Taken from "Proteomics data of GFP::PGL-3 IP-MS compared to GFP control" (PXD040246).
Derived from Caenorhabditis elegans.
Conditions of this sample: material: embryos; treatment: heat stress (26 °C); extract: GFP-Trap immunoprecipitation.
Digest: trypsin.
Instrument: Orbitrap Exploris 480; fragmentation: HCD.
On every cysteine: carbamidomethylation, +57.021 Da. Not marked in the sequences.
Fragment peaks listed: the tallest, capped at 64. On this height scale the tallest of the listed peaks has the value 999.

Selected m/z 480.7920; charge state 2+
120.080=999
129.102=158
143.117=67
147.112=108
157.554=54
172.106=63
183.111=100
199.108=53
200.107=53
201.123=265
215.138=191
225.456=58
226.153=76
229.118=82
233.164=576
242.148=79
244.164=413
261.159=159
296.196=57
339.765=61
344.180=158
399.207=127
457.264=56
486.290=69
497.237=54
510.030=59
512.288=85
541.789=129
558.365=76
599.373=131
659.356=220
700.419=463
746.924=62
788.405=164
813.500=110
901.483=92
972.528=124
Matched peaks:
- 147.112: y1+ +K
- 244.164: y2+ +P
- 486.290: y4+ +EL
- 599.373: y5+ +L
- 700.419: y6+ +T
- 813.500: y7+ +L
- 261.159: b2+ +FL
- 129.102: y1-H2O+
- 226.153: y2-H2O+
- 233.164: a2+
- 215.138: int(LT)
- 344.180: int(TLE)
- 457.264: int(LTLE)
- 120.080: immonium F
Rank 1: FLTLELPK, 0.99
Modified residues: none; Explained intensity: 63%; Bond coverage: 6 of 7; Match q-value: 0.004; From protein: FTH domain-containing protein (BE10.3, O17552); Residues: 364-371; Observed mass: 959.569 Da; Order taken from the database: E5-L6